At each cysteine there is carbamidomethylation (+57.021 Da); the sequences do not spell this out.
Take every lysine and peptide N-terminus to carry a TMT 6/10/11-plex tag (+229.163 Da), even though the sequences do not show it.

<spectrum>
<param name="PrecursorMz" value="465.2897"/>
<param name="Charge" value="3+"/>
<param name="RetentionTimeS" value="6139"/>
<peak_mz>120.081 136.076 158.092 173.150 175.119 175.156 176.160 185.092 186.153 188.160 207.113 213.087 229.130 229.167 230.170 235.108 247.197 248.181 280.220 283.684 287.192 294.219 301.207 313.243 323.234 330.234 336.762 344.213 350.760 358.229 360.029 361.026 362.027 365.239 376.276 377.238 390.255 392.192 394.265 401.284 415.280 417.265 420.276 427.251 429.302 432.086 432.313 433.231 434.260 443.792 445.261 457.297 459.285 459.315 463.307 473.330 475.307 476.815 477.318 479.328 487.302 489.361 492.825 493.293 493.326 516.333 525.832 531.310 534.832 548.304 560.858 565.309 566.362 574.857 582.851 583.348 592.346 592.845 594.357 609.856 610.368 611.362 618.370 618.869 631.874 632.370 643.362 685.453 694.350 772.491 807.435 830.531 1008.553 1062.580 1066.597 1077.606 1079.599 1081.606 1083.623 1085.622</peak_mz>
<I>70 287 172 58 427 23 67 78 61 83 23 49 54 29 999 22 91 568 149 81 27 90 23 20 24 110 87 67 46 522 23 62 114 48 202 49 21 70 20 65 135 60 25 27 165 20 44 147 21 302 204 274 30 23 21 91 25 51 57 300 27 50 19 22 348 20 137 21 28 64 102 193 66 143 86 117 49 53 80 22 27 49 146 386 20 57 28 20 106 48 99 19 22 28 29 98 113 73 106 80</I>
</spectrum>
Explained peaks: 175.119 [y1]; 565.309 [y5]; 694.350 [y6]; 807.435 [y7]; 294.219 [b1++]; 350.760 [b2++]; 415.280 [b3++]; 443.792 [b4++]; 493.326 [b5++]; 574.857 [b6++]; 158.092 [y1-NH3]; 229.130 [y2-NH3]; 392.192 [y3-NH3]; 459.285 [p-H2O+++]; 136.076 [immonium Y]; 230.170 [tag ion]
Peptide: KIEGVYAR, firm
Theoretical neutral mass: 1392.8495 Da; Mass error: -1.6 ppm; Share of listed intensity explained: 34%; Protein match: Large ribosomal subunit protein eL33 (RPL35A, P18077); Protein positions: 29-36; Organism: Homo sapiens; Measured neutral mass: 1392.847 Da; Order taken from the database: none

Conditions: Species of origin: Homo sapiens. Sample details: material: lung tissue; clinical group: never-smoker lung adenocarcinoma without EGFR or ALK alteration; extract: tryptic peptides, high-pH reversed-phase fraction, global proteome; fraction: 13. Digest: trypsin. Fragment spectra were generated by HCD and measured on Q Exactive.